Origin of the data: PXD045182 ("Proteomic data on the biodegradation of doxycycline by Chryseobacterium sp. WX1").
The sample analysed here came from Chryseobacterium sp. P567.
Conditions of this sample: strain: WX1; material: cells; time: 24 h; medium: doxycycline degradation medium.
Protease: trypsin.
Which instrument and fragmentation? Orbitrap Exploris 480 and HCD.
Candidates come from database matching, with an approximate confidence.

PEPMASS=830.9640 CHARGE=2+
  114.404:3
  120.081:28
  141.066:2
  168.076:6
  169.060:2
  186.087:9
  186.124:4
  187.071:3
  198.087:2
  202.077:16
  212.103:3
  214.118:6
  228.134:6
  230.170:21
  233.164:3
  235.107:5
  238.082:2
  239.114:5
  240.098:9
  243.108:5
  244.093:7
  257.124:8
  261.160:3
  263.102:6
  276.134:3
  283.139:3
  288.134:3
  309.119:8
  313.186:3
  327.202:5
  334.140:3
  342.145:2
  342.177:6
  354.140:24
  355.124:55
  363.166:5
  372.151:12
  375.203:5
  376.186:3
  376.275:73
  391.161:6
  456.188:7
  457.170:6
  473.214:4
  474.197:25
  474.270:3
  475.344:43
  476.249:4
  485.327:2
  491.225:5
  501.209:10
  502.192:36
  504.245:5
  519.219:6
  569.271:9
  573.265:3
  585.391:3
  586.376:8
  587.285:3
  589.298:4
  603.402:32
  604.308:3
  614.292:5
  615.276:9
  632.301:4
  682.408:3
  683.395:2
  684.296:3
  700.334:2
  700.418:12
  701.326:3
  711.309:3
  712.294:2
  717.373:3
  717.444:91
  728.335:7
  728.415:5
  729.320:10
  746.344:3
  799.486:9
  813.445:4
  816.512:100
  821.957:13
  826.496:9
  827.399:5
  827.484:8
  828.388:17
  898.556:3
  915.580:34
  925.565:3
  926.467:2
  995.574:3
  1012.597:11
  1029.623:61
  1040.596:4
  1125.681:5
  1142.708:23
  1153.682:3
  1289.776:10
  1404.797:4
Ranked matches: {"QGADFLNVVNQVK[TMT6plex]": "99%"}
Chemical formula: C71[13C]4H122N19[15N]O22; Calculated monoisotopic mass: 1659.9147 Da; Precursor mass error: -0.8 ppm; Explained intensity: 83%; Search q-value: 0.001; Protein match: Elongation factor G (fusA, A0A1Z3W7D5); Observed mass: 1659.913 Da
Explained peaks:
120.081	immonium F
168.076	b2-H2O
169.060	b2-NH3
186.087	b2
186.124	internal NV-CO
187.071	internal AD
214.118	internal NV
228.134	internal LN
230.170	whole tag
233.164	internal FL-CO
235.107	internal DF-CO
239.114	b3-H2O
240.098	b3-NH3
243.108	internal NQ
244.093	internal GAD
257.124	b3
261.160	internal FL
263.102	internal DF
313.186	internal NVV
327.202	internal LNV
334.140	internal ADF
342.177	internal VNQ
354.140	b4-H2O
355.124	b4-NH3
372.151	b4
375.203	internal FLN
376.186	internal DFL
376.275	y1
391.161	internal GADF
474.270	internal FLNV
475.344	y2
491.225	a5
501.209	b5-H2O
502.192	b5-NH3
519.219	b5
585.391	y3-H2O
586.376	y3-NH3
603.402	y3
604.308	a6
614.292	b6-H2O
615.276	b6-NH3
632.301	b6
700.418	y4-NH3
717.444	y4
728.335	b7-H2O
729.320	b7-NH3
746.344	b7
799.486	y5-NH3
816.512	y5
821.957	precursor-H2O++
827.399	b8-H2O
828.388	b8-NH3
898.556	y6-NH3
915.580	y6
926.467	b9-H2O
1012.597	y7-NH3
1029.623	y7
1125.681	y8-NH3
1142.708	y8
1289.776	y9
1404.797	y10